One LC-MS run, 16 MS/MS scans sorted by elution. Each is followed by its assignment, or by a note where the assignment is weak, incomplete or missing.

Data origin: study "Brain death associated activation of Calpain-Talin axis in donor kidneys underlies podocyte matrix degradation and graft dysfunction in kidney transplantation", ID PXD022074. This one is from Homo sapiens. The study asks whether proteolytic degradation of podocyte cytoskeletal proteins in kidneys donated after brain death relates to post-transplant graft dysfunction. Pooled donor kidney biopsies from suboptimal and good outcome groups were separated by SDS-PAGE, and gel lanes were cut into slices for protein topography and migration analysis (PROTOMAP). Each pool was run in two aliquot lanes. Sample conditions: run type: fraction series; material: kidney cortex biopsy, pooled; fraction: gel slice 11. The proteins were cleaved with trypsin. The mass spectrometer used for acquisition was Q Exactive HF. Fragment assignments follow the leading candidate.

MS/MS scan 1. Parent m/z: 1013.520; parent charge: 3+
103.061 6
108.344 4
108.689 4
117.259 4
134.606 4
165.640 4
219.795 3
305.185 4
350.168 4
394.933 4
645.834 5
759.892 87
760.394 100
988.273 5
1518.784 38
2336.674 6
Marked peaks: nothing assigned
Call: no reliable match
Observed mass: 3037.538 Da

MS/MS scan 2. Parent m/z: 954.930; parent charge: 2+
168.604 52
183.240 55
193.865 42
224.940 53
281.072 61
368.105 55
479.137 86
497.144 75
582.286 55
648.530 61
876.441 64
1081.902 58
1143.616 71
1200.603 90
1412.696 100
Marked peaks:
y14 1412.696
y12 1200.603
b4-H2O 479.137
b4 497.144
y11 1143.616
y8 876.441
b2 281.072
b3 368.105
Call: C(pyrocam)HSEPDGPGIAALTSEER, probability 40% / something else, probability 60%
Observed mass: 1907.845 Da

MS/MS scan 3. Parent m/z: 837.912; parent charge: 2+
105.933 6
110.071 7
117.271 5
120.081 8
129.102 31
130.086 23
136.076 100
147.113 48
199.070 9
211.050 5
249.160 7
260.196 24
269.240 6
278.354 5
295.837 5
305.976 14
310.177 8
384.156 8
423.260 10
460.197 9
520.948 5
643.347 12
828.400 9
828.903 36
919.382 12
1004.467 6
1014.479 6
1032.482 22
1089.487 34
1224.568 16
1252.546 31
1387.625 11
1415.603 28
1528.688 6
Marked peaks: nothing assigned
Call: unidentified
Observed mass: 1673.809 Da

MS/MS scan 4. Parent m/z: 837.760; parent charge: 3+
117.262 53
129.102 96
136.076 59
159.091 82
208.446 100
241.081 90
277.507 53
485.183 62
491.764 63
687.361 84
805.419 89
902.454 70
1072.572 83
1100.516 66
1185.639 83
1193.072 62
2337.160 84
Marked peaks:
y1-H2O 129.102
b2-H2O 241.081
y6 687.361
y10 1072.572
y11 1185.639
W immonium 159.091
y8 902.454
internal-AEHM(ox) 485.183
Call: EEGWLAEHM(ox)LILGITNPEGEKK via the M+1 peak, probability 60% / something else, probability 40%
Observed mass: 2510.258 Da (M+1 peak)

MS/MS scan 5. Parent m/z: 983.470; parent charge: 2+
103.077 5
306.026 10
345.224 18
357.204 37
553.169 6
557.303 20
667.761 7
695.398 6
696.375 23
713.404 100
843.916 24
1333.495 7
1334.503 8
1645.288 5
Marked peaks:
y6 713.404
y14^2 843.916
y6-NH3 696.375
y10^2 557.303
y3 345.224
b4 553.169
y6-H2O 695.398
Call: YDNC(cam)WLALTDPRDVAR via the M+1 peak, probability 90%
From protein: Phosphoenolpyruvate carboxykinase, cytosolic [GTP] (PCK1, P35558) | Residues: 72-87 | Observed mass: 1964.925 Da (M+1 peak) | Residues whose order the peaks leave open: Y1-D2, N3-C4, W5-L6, A7-D10, P11-D13, V14-R16

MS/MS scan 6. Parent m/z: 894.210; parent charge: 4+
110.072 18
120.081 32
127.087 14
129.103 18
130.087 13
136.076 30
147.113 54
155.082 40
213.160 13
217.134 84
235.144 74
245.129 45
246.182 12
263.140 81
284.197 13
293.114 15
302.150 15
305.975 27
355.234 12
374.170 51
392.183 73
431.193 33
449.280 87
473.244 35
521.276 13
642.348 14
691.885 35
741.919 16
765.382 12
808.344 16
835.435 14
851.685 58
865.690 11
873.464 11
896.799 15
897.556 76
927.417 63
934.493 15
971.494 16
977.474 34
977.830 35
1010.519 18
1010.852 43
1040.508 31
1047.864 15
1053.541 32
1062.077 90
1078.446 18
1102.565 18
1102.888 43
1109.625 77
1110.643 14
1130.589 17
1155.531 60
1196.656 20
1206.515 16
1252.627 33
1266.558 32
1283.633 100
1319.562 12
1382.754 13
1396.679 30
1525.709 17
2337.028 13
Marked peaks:
y21^2 1062.077
y8^2 449.280
y10 1109.625
y8 897.556
y32^4 851.685
y1 147.113
internal-PFE 374.170
y29^3 1010.852
y31^3 1102.888
y13^2 691.885
y28^3 977.830
internal-GPFE 431.193
y24^2 1252.627
F immonium 120.081
b10-NH3 1053.541
y11 1196.656
y1-H2O 129.103
H immonium 110.072
y22^2 1130.589
internal-GPF 302.150
y26^3 896.799
y12^2 642.348
y24^3 835.435
y1-NH3 130.087
y13 1382.754
y2 246.182
Call: IGPFEVENALN(deam)EHPSVAESAVVSSPDPIRGEVVK, probability 50% / IGPFEVENALNEHPSVAESAVVSSPDPIRGEVVK via the M+1 peak, probability 20% / IGPFEVEN(deam)ALNEHPSVAESAVVSSPDPIRGEVVK, probability 10% / something else, probability 20%
From protein: Acyl-coenzyme A synthetase ACSM3, mitochondrial (ACSM3, Q53FZ2) | Residues: 488-521 | Observed mass: 3572.811 Da

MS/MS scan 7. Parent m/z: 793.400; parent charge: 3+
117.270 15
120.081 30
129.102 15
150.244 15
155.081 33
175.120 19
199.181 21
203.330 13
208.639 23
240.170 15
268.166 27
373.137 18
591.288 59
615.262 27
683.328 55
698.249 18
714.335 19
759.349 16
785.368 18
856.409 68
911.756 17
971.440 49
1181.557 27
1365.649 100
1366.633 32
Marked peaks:
y12 1365.649
y7 856.409
y10^2 591.288
y12^2 683.328
y8 971.440
internal-PG 155.081
F immonium 120.081
internal-PGI 268.166
y4 615.262
y10 1181.557
a2 199.181
y5 714.335
y1 175.120
y6 785.368
Call: LLQDEFPGIPSPLDAAVE(me)C(cam)HR, probability 35% / something else, probability 65%
Observed mass: 2377.178 Da

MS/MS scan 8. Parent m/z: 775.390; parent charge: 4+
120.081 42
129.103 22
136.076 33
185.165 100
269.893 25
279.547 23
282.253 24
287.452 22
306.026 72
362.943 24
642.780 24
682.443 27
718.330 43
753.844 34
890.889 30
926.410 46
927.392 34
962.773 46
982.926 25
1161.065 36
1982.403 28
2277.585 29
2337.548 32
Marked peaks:
a2 185.165
y16^2 926.410
y12^2 718.330
y20^2 1161.065
y13^2 753.844
Y immonium 136.076
y15^2 890.889
Call: LVYADTIKDLLANC(cam)AIQGDLESRDC(cam)SR via the M+2 peak, probability 60% / something else, probability 40%
Observed mass: 3097.531 Da (M+2 peak)

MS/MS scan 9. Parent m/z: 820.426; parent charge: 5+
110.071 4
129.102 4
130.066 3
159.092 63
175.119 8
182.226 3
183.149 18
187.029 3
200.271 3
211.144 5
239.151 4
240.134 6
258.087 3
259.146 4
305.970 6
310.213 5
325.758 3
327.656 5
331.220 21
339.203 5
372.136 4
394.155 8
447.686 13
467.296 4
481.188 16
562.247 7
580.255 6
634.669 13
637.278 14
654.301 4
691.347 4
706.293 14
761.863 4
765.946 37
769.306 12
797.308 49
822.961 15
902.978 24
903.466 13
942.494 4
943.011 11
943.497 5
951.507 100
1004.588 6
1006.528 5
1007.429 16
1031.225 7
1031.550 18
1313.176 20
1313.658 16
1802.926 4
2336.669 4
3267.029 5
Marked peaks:
y16^2 951.507
W immonium 159.092
b7 797.308
y13^2 765.946
y15^2 902.978
y2 331.220
y22^2 1313.176
internal-PL-CO 183.149
b4 481.188
y14^2 822.961
b6 637.278
b8^2 447.686
y16^3 634.669
y1 175.119
b3 394.155
y26^3 1031.225
b5-H2O 562.247
b5 580.255
internal-PLV 310.213
internal-PLQ 339.203
internal-PL 211.144
internal-PC(cam)N 372.136
y16-H2O^2 942.494
H immonium 110.071
internal-PLQK 467.296
Call: C(pyrocam)LHSVGC(cam)PLPLQKPLVNNWPC(cam)NPELTLIAHLPDRR, probability 40% / something else, probability 60%
Observed mass: 4097.094 Da

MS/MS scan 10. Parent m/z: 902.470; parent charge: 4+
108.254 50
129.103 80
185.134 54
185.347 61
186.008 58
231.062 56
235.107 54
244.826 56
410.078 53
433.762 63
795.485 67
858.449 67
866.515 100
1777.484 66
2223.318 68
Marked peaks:
b8 866.515
y1-H2O 129.103
b7 795.485
b8^2 433.762
b3^2 185.134
Call: RIVQVAQAMSLTEDVLAAALADHLPEDKWSAEK via the M+1 peak, probability 60% / something else, probability 40%
Observed mass: 3605.851 Da (M+1 peak)

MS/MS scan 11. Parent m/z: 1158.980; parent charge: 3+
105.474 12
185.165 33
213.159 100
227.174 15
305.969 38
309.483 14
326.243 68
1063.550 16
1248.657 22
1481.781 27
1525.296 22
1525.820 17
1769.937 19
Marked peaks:
b2 213.159
b3 326.243
a2 185.165
y26^2 1481.781
y27^2 1525.296
y15 1769.937
internal-LL 227.174
Call: VLLVSPELQAAVEEILPSLKKDDVSIYYVSR via the M+1 peak, probability 60% / something else, probability 40%
Observed mass: 3473.918 Da (M+1 peak)

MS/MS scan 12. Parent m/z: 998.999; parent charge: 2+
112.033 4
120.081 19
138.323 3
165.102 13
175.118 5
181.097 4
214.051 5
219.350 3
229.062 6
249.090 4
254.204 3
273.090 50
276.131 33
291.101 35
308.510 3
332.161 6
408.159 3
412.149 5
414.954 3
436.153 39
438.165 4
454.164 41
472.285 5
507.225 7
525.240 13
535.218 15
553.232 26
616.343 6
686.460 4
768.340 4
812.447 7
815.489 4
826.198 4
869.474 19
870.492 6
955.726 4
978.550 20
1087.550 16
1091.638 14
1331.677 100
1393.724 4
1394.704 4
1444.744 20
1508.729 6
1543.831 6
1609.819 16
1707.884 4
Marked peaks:
y13 1331.677
b2-H2O 273.090
b3 454.164
b3-H2O 436.153
b2 291.101
b4 553.232
y14 1444.744
y9 869.474
F immonium 120.081
y11 1087.550
b4-H2O 535.218
a4 525.240
y8 812.447
y6 616.343
internal-PFS 332.161
y15 1543.831
y1 175.118
y4 472.285
Call: (ac)-TM(ox)YVLPFSMGPVGSPLSR, probability 90%
From protein: Phosphoenolpyruvate carboxykinase [GTP], mitochondrial (PCK2, Q16822) | Residues: 156-173 | Observed mass: 1995.983 Da | Residues whose order the peaks leave open: T1-M2, P6-F7, S8-M9, P11-V12, G13-S14, P15-S17

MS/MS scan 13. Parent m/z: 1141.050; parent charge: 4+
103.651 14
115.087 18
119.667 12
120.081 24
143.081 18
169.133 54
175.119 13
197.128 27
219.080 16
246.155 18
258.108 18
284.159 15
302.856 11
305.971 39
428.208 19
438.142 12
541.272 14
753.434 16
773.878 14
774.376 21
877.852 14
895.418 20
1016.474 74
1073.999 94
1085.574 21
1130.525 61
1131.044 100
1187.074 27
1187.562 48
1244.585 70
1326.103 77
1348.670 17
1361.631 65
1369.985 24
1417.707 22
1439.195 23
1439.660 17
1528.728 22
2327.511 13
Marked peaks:
y18^2 1073.999
y22^2 1326.103
y17^2 1016.474
y21^2 1244.585
y23^2 1361.631
y19^2 1130.525
internal-PV-CO 169.133
y20^2 1187.074
internal-PV 197.128
F immonium 120.081
y13-H2O 1528.728
y13^2 isotope 774.376
y15^2 895.418
b2 143.081
y2 246.155
b3 258.108
a2 115.087
internal-AM(ox) 219.080
internal-PVS 284.159
b6 541.272
y13^2 773.878
y1 175.119
Call: AADPVSPLLHELTFQAM(ox)AYDLLDIEQDTYRYETTGLSEAR via the M+2 peak, probability 70% / AADPVSPLLHELTFQ(deam)AM(ox)AYDLLDIEQDTYRYETTGLSEAR via the M+1 peak, probability 20%
The extra dalton could be deamidation or an isotope peak.
From protein: Syntaxin-binding protein 2 (STXBP2, Q15833) | Residues: 236-275 | Observed mass: 4560.171 Da (M+2 peak)

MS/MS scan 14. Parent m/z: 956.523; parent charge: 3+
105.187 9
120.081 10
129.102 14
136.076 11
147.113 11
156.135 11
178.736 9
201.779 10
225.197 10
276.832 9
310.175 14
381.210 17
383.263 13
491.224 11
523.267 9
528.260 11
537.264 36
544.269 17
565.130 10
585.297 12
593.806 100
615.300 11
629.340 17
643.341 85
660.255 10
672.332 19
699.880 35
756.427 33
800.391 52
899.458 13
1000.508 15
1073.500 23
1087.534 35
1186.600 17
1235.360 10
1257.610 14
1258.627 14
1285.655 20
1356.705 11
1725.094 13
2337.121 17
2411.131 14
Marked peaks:
b13^2 593.806
b14^2 643.341
y8 800.391
b12^2 537.264
b15^2 699.880
y11 1087.534
b16^2 756.427
b14 1285.655
y6 672.332
y4 544.269
b13 1186.600
y3 381.210
y10 1000.508
y2 310.175
y1-H2O 129.102
y9 899.458
internal-LIVG 383.263
b13-NH3^2 585.297
y14 1356.705
Y immonium 136.076
y1 147.113
b12-H2O^2 528.260
Call: SGASGGKIDNSVLVLIVGLSTVGAGAYAYK, probability 90%
From protein: Apoptosis-inducing factor 1, mitochondrial (AIFM1, O95831) | Residues: 57-86 | Observed mass: 2866.547 Da | Residues whose order the peaks leave open: S1-V12, V17-L19, G23-A24, G25-A26

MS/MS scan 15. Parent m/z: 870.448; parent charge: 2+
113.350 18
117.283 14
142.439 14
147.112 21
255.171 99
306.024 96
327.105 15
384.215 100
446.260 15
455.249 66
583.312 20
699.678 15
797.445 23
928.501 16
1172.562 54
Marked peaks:
b3 384.215
b2 255.171
b4 455.249
y10 1172.562
y7 797.445
y1 147.112
y5 583.312
y8 928.501
y4 446.260
Call: (fo)-LLEALDEMLTHDIAK, probability 90%
From protein: EH domain-containing protein 2 (EHD2, Q9NZN4) | Residues: 378-392 | Observed mass: 1738.881 Da | Residues whose order the peaks leave open: L1-L2, D6-E7, L9-T10, D12-A14

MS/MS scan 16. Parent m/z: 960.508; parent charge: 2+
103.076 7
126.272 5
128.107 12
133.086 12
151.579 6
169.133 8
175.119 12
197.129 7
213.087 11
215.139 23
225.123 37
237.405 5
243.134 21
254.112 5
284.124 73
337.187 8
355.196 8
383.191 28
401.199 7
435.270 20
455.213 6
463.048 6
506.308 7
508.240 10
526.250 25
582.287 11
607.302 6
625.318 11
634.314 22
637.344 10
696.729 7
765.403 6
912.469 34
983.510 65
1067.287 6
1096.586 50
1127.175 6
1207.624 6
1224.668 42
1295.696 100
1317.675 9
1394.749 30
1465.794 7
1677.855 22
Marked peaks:
y11 1295.696
internal-PDA 284.124
y8 983.510
y9 1096.586
y10 1224.668
b2-H2O 225.123
y7 912.469
y12 1394.749
internal-PDAV 383.191
b5 526.250
a2 215.139
y15 1677.855
b2 243.134
y3 435.270
a1 128.107
y1 175.119
internal-PD 213.087
internal-PDAVAQ 582.287
b6 625.318
b5-H2O 508.240
y5 637.344
y13 1465.794
y4 506.308
y10-NH3 1207.624
b6-H2O 607.302
y6 765.403
b4 455.213
Call: (ac)-LSPDAVAQLAFQMAFLR, probability 75% / something else, probability 25%
Observed mass: 1919.001 Da